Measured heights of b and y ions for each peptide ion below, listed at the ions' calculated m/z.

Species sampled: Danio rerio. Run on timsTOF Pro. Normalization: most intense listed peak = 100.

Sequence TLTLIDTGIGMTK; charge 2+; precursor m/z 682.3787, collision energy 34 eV
[215.139,59] (b2)
[248.160,41] (y2)
[316.187,54] (b3)
[379.201,48] (y3)
[429.271,71] (b4)
[436.222,45] (y4)
[542.355,48] (b5)
[549.307,49] (y5)
[606.328,100] (y6)
[657.382,11] (b6)
[707.376,65] (y7)
[758.429,37] (b7)
[822.403,26] (y8)
[935.487,85] (y9)
[985.556,40] (b10)
[1048.571,68] (y10)
[1149.618,48] (y11)
[1262.702,28] (y12)

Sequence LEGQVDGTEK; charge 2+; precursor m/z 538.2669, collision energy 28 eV
[243.134,26] (b2)
[300.155,7] (b3)
[377.203,18] (y3)
[428.214,22] (b4)
[434.225,55] (y4)
[527.282,21] (b5)
[549.251,68] (y5)
[648.320,32] (y6)
[776.378,18] (y7)
[833.400,100] (y8)
[962.443,21] (y9)

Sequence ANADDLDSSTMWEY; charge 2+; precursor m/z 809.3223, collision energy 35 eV
[311.124,52] (y2)
[372.151,45] (b4)
[487.178,67] (b5)
[497.203,88] (y3)
[600.262,44] (b6)
[628.244,33] (y4)
[715.289,100] (b7)
[729.291,48] (y5)
[802.321,11] (b8)
[816.323,13] (y6)
[889.353,25] (b9)
[903.355,26] (y7)
[990.401,11] (b10)
[1018.382,11] (y8)
[1121.442,12] (b11)
[1307.521,24] (b12)
[1361.520,11] (y11)
[1432.557,12] (y12)

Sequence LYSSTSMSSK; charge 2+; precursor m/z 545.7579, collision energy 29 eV
[234.145,11] (y2)
[277.155,34] (b2)
[321.177,25] (y3)
[364.187,25] (b3)
[452.217,67] (y4)
[539.249,37] (y5)
[640.297,26] (y6)
[727.329,100] (y7)
[770.339,16] (b7)
[814.361,30] (y8)
[977.424,31] (y9)

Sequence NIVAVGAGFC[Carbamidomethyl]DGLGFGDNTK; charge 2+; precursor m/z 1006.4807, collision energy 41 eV
[327.203,45] (b3)
[362.203,24] (y3)
[398.240,100] (b4)
[477.230,50] (y4)
[497.308,74] (b5)
[534.252,10] (y5)
[554.330,39] (b6)
[625.367,40] (b7)
[681.320,45] (y6)
[682.388,22] (b8)
[738.342,42] (y7)
[829.457,40] (b9)
[851.426,31] (y8)
[908.447,8] (y9)
[989.487,8] (b10)
[1104.514,10] (b11)
[1183.505,18] (y11)
[1274.620,22] (b13)
[1330.573,8] (y12)
[1387.595,42] (y13)
[1458.632,17] (y14)
[1515.653,18] (y15)
[1685.759,32] (y17)

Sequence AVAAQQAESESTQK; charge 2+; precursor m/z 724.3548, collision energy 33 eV
[242.150,61] (b3)
[313.187,88] (b4)
[376.219,41] (y3)
[441.246,53] (b5)
[463.251,100] (y4)
[569.304,13] (b6)
[592.294,14] (y5)
[640.341,92] (b7)
[679.326,32] (y6)
[769.384,33] (b8)
[808.368,54] (y7)
[879.405,55] (y8)
[1007.464,12] (y9)
[1072.491,28] (b11)
[1135.523,32] (y10)
[1206.560,30] (y11)
[1277.597,25] (y12)